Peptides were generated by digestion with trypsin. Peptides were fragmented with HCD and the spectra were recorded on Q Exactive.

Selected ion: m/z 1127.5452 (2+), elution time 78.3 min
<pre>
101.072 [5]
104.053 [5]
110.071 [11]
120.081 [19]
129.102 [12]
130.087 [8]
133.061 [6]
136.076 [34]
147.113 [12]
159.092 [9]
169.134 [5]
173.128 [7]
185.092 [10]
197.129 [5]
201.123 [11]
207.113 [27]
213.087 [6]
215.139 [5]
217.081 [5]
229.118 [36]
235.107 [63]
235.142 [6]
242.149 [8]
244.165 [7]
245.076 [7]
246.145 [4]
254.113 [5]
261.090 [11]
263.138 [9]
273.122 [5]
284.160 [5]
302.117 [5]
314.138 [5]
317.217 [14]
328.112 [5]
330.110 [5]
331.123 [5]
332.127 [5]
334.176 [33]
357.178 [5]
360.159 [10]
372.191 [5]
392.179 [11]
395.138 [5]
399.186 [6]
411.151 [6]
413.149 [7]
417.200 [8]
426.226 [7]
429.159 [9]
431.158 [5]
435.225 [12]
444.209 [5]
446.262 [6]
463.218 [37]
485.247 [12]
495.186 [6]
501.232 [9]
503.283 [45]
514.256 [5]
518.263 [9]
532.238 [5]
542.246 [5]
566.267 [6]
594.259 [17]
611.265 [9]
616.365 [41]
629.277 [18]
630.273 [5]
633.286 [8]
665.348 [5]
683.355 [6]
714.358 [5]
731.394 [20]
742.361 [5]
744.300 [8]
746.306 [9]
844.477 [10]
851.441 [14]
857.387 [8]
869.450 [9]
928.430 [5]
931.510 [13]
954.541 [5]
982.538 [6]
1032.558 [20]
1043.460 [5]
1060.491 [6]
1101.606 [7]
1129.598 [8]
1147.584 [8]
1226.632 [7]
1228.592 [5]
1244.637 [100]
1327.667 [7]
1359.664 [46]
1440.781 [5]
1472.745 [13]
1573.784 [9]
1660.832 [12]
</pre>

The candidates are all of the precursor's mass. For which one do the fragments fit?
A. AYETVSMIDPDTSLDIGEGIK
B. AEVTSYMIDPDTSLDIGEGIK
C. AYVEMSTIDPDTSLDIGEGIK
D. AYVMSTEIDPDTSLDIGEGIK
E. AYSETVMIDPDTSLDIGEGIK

(C)
b and y ions matched: 14 for A, 13 for B, 19 for C, 15 for D and 14 for E.

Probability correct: 99%
Fragment annotation: 104.05 Imm-M | 129.10 y1-H2O | 130.09 y1-NH3 | 136.08 Imm-Y | 147.11 y1 | 173.13 int(SL-CO) | 185.09 int(DP-CO) | 197.13 int(TI-H2O) | 201.12 int(SL) | 207.11 a2 | 213.09 int(DP) | 215.14 int(TI) | 217.08 int(DT) | 229.12 int(VE) | 235.11 b2 | 235.14 int(YV-CO) | 261.09 int(EM) | 263.14 int(YV) | 317.22 y3 | 328.11 int(DPD) | 334.18 b3 | 357.18 int(IGEG) | 360.16 int(VEM) | 392.18 int(YVE) | 417.20 int(STID) | 429.16 int(DPDT) | 435.23 a4 | 446.26 y4 | 463.22 b4 | 503.28 y5 | 566.27 a5 | 594.26 b5 | 616.37 y6 | 629.28 int(PDTSLD) | 731.39 y7 | 844.48 y8 | 931.51 y9 | 1032.56 y10 | 1147.58 y11 | 1226.63 y12-H2O | 1244.64 y12 | 1359.66 y13 | 1472.75 y14 | 1573.78 y15 | 1660.83 y16